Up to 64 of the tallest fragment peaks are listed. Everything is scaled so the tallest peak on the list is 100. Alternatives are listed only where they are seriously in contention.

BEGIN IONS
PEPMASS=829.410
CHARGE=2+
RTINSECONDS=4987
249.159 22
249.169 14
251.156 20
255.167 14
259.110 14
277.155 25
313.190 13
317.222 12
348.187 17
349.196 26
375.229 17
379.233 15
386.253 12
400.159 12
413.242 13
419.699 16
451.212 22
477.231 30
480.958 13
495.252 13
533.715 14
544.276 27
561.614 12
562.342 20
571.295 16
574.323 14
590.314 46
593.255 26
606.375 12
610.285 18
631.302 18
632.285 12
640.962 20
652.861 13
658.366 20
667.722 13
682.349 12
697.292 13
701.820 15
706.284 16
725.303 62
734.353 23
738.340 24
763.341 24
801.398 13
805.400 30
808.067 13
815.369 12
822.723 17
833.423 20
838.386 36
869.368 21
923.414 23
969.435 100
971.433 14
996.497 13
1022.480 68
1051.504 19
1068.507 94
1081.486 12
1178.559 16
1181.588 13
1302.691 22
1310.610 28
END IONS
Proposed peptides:
1) YLAEIVMIDDFSNK: confident
PTMs: none | Elemental formula: C75H116N16O24S | Monoisotopic mass: 1656.8069 Da | Intensity explained: 39% | Order not shown by the fragments: Y1-L2, S12-K14
Matched peaks: 495.252 [y4]; 610.285 [y5]; 725.303 [y6]; 838.386 [y7]; 419.699 [y7^2]; 969.435 [y8]; 1068.507 [y9]; 1181.588 [y10]; 277.155 [b2]; 348.187 [b3]; 477.231 [b4]; 590.314 [b5]; 1310.610 [b11]; 593.255 [y5-17]; 249.159 [a2]

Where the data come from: Protein digestion was performed with trypsin. For these measurements the instrument was timsTOF Pro.